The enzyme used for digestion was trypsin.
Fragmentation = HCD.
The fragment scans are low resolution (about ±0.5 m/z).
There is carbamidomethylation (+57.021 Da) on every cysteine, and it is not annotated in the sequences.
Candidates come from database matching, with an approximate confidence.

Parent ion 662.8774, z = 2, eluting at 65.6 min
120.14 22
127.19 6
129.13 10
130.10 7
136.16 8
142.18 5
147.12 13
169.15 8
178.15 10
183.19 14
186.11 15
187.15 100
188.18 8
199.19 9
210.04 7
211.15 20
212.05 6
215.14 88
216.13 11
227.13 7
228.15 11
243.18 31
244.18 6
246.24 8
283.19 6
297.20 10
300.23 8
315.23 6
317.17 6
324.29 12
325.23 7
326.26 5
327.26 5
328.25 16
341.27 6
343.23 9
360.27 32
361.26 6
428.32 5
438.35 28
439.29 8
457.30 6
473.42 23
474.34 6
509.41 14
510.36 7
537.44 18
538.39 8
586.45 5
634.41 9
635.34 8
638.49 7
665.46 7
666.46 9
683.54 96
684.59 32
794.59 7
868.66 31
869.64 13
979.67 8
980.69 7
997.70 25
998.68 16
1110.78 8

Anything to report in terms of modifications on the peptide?
Negative.

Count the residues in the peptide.
It contains 12 residues.

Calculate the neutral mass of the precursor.
Evaluating 2 × (m/z − 1.00728) gives 1323.740 Da.

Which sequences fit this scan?
DVLEGQPLLNVK
Probability: 0.99
Next best: none in contention

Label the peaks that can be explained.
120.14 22 ?
127.19 6 ?
129.13 10 y1-H2O
130.10 7 ?
136.16 8 ?
142.18 5 ?
147.12 13 y1
169.15 8 ?
178.15 10 ?
183.19 14 ?
186.11 15 ?
187.15 100 a2
188.18 8 ?
199.19 9 ?
210.04 7 ?
211.15 20 ?
212.05 6 ?
215.14 88 b2
216.13 11 ?
227.13 7 ?
228.15 11 y2-H2O
243.18 31 ?
244.18 6 ?
246.24 8 y2
283.19 6 ?
297.20 10 ?
300.23 8 a3
315.23 6 ?
317.17 6 ?
324.29 12 ?
325.23 7 ?
326.26 5 ?
327.26 5 ?
328.25 16 b3
341.27 6 ?
343.23 9 y3-NH3
360.27 32 y3
361.26 6 y3 isotope
428.32 5 ?
438.35 28 ?
439.29 8 ?
457.30 6 b4
473.42 23 y4
474.34 6 y4 isotope
509.41 14 ?
510.36 7 ?
537.44 18 ?
538.39 8 ?
586.45 5 y5
634.41 9 ?
635.34 8 ?
638.49 7 ?
665.46 7 y6-H2O
666.46 9 y6-NH3
683.54 96 y6
684.59 32 y6 isotope
794.59 7 y7-NH3
868.66 31 y8
869.64 13 y8 isotope
979.67 8 y9-H2O
980.69 7 ?
997.70 25 y9
998.68 16 y9 isotope
1110.78 8 y10

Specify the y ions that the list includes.
y1, y2, y3, y4, y5, y6, y8, y9 and y10.